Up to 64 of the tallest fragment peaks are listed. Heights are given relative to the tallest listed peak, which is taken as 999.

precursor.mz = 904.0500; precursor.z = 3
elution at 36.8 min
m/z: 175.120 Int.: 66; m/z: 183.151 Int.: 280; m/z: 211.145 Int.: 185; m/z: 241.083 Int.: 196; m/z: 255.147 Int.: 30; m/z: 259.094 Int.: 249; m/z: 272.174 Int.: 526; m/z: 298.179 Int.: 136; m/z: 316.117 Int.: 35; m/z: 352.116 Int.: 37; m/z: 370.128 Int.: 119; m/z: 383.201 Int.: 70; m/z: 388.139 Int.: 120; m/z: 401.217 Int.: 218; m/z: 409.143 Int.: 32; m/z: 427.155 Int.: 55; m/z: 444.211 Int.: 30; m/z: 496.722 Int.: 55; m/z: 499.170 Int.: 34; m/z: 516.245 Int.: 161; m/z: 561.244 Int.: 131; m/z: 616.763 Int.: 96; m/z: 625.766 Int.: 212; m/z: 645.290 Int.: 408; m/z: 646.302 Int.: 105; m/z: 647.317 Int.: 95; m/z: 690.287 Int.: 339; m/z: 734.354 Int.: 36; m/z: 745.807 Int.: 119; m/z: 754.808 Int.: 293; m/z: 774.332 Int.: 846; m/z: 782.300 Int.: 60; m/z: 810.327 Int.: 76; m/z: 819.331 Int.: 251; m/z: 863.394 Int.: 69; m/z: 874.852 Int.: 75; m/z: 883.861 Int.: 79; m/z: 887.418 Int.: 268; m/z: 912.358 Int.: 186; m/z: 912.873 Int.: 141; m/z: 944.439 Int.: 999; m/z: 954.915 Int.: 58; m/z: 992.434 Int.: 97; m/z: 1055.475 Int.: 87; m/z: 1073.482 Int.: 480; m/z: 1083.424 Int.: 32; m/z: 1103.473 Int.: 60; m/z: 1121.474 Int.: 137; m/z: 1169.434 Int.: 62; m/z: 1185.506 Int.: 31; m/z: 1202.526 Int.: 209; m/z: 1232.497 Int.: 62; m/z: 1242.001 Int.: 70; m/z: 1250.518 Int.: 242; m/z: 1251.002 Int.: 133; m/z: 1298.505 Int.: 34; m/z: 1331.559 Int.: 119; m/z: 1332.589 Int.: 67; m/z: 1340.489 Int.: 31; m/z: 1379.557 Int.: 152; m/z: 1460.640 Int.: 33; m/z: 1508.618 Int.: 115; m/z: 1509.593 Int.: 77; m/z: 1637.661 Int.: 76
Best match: PLSPDHSEEEEEEEEGLEEDEPR
Match confidence: confident, 99%
Mods: none | Bond coverage: 19 of 22
Fragment assignments:
m/z: 175.120 Int.: 66 [y1]; m/z: 183.151 Int.: 280 [a2]; m/z: 211.145 Int.: 185 [b2]; m/z: 241.083 Int.: 196 [internal EE-H2O]; m/z: 255.147 Int.: 30 [y2-NH3]; m/z: 259.094 Int.: 249 [internal EE]; m/z: 272.174 Int.: 526 [y2]; m/z: 298.179 Int.: 136 [b3]; m/z: 316.117 Int.: 35 [internal EEG]; m/z: 352.116 Int.: 37 [unassigned]; m/z: 370.128 Int.: 119 [internal EEE-H2O]; m/z: 383.201 Int.: 70 [y3-H2O]; m/z: 388.139 Int.: 120 [internal EEE]; m/z: 401.217 Int.: 218 [y3]; m/z: 409.143 Int.: 32 [unassigned]; m/z: 427.155 Int.: 55 [unassigned]; m/z: 444.211 Int.: 30 [y7²⁺]; m/z: 496.722 Int.: 55 [b9²⁺]; m/z: 499.170 Int.: 34 [unassigned]; m/z: 516.245 Int.: 161 [y4]; m/z: 561.244 Int.: 131 [b10²⁺]; m/z: 616.763 Int.: 96 [b11-H2O²⁺]; m/z: 625.766 Int.: 212 [b11²⁺]; m/z: 645.290 Int.: 408 [y5]; m/z: 646.302 Int.: 105 [unassigned]; m/z: 647.317 Int.: 95 [b6]; m/z: 690.287 Int.: 339 [b12²⁺]; m/z: 734.354 Int.: 36 [b7]; m/z: 745.807 Int.: 119 [b13-H2O²⁺]; m/z: 754.808 Int.: 293 [b13²⁺]; m/z: 774.332 Int.: 846 [y6]; m/z: 782.300 Int.: 60 [unassigned]; m/z: 810.327 Int.: 76 [b14-H2O²⁺]; m/z: 819.331 Int.: 251 [b14²⁺]; m/z: 863.394 Int.: 69 [b8]; m/z: 874.852 Int.: 75 [b15-H2O²⁺]; m/z: 883.861 Int.: 79 [b15²⁺]; m/z: 887.418 Int.: 268 [y7]; m/z: 912.358 Int.: 186 [b16²⁺]; m/z: 912.873 Int.: 141 [unassigned]; m/z: 944.439 Int.: 999 [y8]; m/z: 954.915 Int.: 58 [unassigned]; m/z: 992.434 Int.: 97 [b9]; m/z: 1055.475 Int.: 87 [y9-H2O]; m/z: 1073.482 Int.: 480 [y9]; m/z: 1083.424 Int.: 32 [unassigned]; m/z: 1103.473 Int.: 60 [b10-H2O]; m/z: 1121.474 Int.: 137 [b10]; m/z: 1169.434 Int.: 62 [unassigned]; m/z: 1185.506 Int.: 31 [y10-NH3]; m/z: 1202.526 Int.: 209 [y10]; m/z: 1232.497 Int.: 62 [unassigned]; m/z: 1242.001 Int.: 70 [unassigned]; m/z: 1250.518 Int.: 242 [b11]; m/z: 1251.002 Int.: 133 [unassigned]; m/z: 1298.505 Int.: 34 [unassigned]; m/z: 1331.559 Int.: 119 [y11]; m/z: 1332.589 Int.: 67 [unassigned]; m/z: 1340.489 Int.: 31 [unassigned]; m/z: 1379.557 Int.: 152 [b12]; m/z: 1460.640 Int.: 33 [unassigned]; m/z: 1508.618 Int.: 115 [b13]; m/z: 1509.593 Int.: 77 [unassigned]; m/z: 1637.661 Int.: 76 [b14]

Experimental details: In terms of species, the sample is from Homo sapiens. Tandem mass spectra were obtained by HCD.